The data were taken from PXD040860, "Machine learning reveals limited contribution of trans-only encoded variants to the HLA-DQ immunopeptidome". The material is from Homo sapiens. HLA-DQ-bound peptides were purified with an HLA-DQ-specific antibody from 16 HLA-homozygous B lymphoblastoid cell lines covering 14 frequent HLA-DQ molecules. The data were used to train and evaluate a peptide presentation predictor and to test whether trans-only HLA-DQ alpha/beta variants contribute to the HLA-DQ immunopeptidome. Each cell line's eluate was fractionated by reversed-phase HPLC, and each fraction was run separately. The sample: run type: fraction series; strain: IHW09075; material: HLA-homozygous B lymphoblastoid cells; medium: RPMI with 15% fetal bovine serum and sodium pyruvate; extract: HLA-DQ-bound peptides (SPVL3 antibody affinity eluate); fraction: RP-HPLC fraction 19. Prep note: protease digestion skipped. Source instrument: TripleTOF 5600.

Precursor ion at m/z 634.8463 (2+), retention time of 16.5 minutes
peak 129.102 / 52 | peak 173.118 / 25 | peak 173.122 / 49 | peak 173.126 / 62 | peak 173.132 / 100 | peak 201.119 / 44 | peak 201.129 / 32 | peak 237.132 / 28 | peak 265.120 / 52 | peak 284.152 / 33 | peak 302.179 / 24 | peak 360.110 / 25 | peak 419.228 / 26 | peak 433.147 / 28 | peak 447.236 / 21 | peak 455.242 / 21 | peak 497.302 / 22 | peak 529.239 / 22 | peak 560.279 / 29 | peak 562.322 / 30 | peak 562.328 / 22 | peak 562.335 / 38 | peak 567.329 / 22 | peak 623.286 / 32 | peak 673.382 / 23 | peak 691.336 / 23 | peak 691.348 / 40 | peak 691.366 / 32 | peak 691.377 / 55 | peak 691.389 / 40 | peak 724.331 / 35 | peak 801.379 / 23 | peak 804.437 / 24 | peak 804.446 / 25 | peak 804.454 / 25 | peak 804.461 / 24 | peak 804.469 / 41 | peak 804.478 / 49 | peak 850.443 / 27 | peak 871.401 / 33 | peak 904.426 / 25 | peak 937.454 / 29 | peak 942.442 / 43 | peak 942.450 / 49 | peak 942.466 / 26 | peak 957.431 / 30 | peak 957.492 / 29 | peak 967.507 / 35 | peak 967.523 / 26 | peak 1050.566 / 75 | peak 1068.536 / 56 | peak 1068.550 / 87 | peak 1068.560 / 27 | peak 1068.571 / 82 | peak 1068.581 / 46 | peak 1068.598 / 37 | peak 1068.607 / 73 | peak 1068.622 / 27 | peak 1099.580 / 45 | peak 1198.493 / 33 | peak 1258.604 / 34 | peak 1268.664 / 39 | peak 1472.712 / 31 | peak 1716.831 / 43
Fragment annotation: 173.126 (a2), 201.119 (b2), 284.152 (b3-H2O), 302.179 (b3), 447.236 (b4-H2O), 560.279 (b11-H2O 2+), 562.322 (y6), 691.366 (y7), 804.446 (y8), 904.426 (b9-H2O), 967.507 (y9), 1050.566 (b10), 1068.560 (y10), 1268.664 (precursor)
Leading candidate: TVTYIEASGKSL, probability 0.99
PTMs: none
Elemental formula: C56H93N13O20
Calculated mass: 1267.6660 Da
Precursor error: +9.5 ppm
Backbone bonds with an ion: 6 of 11
Protein: Tartrate-resistant acid phosphatase type 5 (ACP5, P13686)
Measured neutral mass: 1267.678 Da
Order not shown by the fragments: T1-V2, A7-K10, S11-L12